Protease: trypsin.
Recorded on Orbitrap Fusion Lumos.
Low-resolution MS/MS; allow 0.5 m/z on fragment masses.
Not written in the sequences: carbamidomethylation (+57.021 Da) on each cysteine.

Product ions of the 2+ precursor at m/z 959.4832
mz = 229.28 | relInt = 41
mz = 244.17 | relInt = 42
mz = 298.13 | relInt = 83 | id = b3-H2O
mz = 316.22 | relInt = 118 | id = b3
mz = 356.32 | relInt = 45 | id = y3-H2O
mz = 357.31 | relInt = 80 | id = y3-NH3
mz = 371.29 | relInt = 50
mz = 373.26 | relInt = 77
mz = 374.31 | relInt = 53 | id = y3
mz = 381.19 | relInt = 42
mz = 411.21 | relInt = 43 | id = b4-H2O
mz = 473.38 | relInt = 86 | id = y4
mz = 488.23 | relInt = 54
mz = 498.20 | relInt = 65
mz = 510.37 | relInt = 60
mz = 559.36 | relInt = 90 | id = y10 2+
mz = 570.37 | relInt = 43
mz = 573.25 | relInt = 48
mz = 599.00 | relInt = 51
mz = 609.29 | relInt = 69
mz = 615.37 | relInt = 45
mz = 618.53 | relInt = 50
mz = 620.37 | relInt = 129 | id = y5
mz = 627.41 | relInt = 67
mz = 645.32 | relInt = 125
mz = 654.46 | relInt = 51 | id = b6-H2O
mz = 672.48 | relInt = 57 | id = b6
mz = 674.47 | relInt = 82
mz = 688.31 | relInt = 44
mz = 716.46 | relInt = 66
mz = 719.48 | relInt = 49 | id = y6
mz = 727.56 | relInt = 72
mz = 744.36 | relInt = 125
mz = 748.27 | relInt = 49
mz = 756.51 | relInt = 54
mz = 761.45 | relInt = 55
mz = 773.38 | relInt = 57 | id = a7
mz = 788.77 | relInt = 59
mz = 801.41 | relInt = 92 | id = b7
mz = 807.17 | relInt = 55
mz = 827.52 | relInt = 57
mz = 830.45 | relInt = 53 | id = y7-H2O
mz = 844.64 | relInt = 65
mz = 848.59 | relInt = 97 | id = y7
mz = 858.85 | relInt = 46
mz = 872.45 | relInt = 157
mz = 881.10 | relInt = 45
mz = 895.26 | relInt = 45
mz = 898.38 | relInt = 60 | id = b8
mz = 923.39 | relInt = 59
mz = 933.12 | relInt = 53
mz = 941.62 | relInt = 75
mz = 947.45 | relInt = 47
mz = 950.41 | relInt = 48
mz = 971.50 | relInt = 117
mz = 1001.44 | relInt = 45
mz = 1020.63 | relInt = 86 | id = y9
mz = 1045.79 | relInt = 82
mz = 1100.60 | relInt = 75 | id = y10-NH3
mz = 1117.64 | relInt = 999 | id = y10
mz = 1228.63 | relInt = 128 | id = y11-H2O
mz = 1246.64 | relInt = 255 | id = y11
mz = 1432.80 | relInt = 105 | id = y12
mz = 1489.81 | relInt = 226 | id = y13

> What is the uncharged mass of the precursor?
The calculation (m/z − 1.00728) × 2 returns 1916.952 Da.

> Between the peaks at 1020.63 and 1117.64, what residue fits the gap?
The gap equals 97.01 and corresponds to proline (P), which has a residue mass of 97.05.

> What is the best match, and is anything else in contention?
#1 LDSLGWEPGDEVFVQVK, 99%